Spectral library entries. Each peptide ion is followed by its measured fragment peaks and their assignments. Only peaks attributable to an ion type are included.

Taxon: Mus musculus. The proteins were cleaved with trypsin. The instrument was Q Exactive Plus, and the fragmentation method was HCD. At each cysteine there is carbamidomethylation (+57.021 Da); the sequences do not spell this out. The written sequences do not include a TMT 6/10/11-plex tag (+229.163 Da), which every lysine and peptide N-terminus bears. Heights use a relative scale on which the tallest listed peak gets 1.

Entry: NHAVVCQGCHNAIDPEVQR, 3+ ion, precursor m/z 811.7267
<pre>
#1 110.071 0.38 imm H
#2 133.043 0.07 imm C(cam)
#3 158.092 0.05 y1-NH3
#4 175.119 0.20 y1
#5 227.102 0.08 int PE
#6 230.170 0.14 whole tag
#7 241.139 0.07 b2 2+
#8 252.109 0.07 int HN
#9 276.657 0.14 b3 2+
#10 286.150 0.06 y2-NH3
#11 289.095 0.04 int CQ
#12 316.218 0.04 a1
#13 326.192 0.10 b4 2+
#14 344.212 0.13 b1
#15 375.725 0.05 b5 2+
#16 402.245 0.12 y3
#17 453.276 0.05 a2
#18 455.741 0.04 b6 2+
#19 481.271 0.14 b2
#20 552.308 0.26 b3
#21 611.313 0.05 y5-NH3
#22 628.340 1.00 y5
#23 651.375 0.22 b4
#24 743.366 0.05 y6
#25 750.444 0.14 b5
#26 753.845 0.08 b11 2+
#27 754.347 0.09 b11 2+ iso1
#28 789.364 0.04 b12 2+
#29 789.864 0.06 b12 2+ iso1
#30 903.421 0.05 b14 2+
#31 903.919 0.08 b14 2+ iso1
#32 927.487 0.07 y8
#33 1041.529 0.08 y9
</pre>
Posterior probability: 0.99

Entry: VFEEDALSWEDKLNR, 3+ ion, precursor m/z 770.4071
<pre>
#1 102.055 0.05 imm E
#2 120.081 0.33 imm F
#3 158.092 0.06 y1-NH3
#4 159.091 0.27 imm W
#5 175.118 0.34 y1
#6 230.169 1.00 whole tag
#7 249.123 0.07 int FE-CO
#8 272.134 0.05 y2-NH3
#9 277.117 0.08 int FE
#10 289.161 0.05 y2
#11 301.243 0.23 a1
#12 329.238 0.30 b1
#13 380.254 0.51 y4 2+
#14 437.768 0.14 y5 2+
#15 476.305 0.12 b2
#16 605.347 0.21 b3
#17 730.904 0.22 y10 2+
#18 734.391 0.14 b4
#19 759.502 0.09 y4
#20 764.404 0.06 p-H2O 3+
#21 764.736 0.12 p-NH3 3+
#22 849.415 0.38 b5
#23 852.937 0.06 y12 2+
#24 920.453 0.24 b6
#25 990.992 0.10 y14 2+
#26 1033.537 0.09 b7
#27 1102.559 0.06 b8-H2O
#28 1120.567 0.06 b8
#29 1276.681 0.09 y8
</pre>
Posterior probability: 0.99

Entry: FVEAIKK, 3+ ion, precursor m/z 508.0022
<pre>
#1 120.081 0.20 imm F
#2 230.169 1.00 whole tag
#3 349.242 0.07 a1
#4 376.274 0.32 y1
#5 377.238 0.17 b1
#6 423.811 0.06 y3 2+
#7 459.330 0.13 y4 2+
#8 476.305 0.09 b2
#9 523.851 0.07 y5 2+
#10 573.386 0.12 y6 2+
#11 605.346 0.11 b3
#12 676.385 0.10 b4
#13 789.468 0.08 b5
</pre>
Posterior probability: 0.99

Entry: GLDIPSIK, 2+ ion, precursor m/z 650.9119
<pre>
#1 230.169 0.57 whole tag
#2 259.196 0.04 a1
#3 287.191 0.15 b1
#4 372.280 0.10 a2
#5 376.274 0.36 y1
#6 400.274 0.12 b2
#7 489.358 0.08 y2
#8 515.301 1.00 b3
#9 576.390 0.05 y3
#10 600.390 0.04 a4
#11 628.385 0.24 b4
#12 673.442 0.55 y4
#13 786.526 0.19 y5
#14 812.467 0.04 b6
#15 901.554 0.04 y6
</pre>
Posterior probability: 0.99

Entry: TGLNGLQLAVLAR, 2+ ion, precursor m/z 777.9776
<pre>
#1 158.092 0.13 y1-NH3
#2 175.118 0.44 y1
#3 230.169 1.00 whole tag
#4 303.223 0.05 a1
#5 331.216 0.07 b1
#6 388.237 0.14 b2
#7 473.328 0.06 a3
#8 529.344 0.05 y5
#9 615.366 0.06 b4
#10 672.383 0.13 b5
#11 913.520 0.20 b7
#12 940.585 0.13 y9
#13 1224.735 0.06 y12
</pre>
Posterior probability: 0.99

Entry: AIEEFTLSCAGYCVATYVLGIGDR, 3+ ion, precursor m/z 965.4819
<pre>
#1 120.081 0.44 imm F
#2 133.043 0.48 imm C(cam)
#3 136.076 0.90 imm Y
#4 175.119 1.00 y1
#5 230.170 0.28 whole tag
#6 289.097 0.21 int CAG
#7 301.206 0.23 b1
#8 330.141 0.17 y3-NH3
#9 347.167 0.63 y3
#10 414.290 0.23 b2
#11 460.251 0.17 y4
#12 517.270 0.50 y5
#13 543.333 0.34 b3
#14 630.356 0.30 y6
#15 672.376 0.77 b4
#16 729.427 0.25 y7
#17 819.444 0.49 b5
#18 892.493 0.31 y8
#19 902.480 0.50 b6-H2O
#20 920.490 0.53 b6
#21 993.531 0.19 y9
#22 994.537 0.20 y9 iso1
#23 1015.558 0.17 b7-H2O
#24 1033.572 0.24 b7
#25 1064.573 0.40 y10
#26 1102.591 0.17 b8-H2O
#27 1120.605 0.19 b8
#28 1163.635 0.17 y11
#29 1164.642 0.19 y11 iso1
#30 1323.660 0.19 y12
#31 1324.666 0.21 y12 iso1
</pre>
Posterior probability: 0.99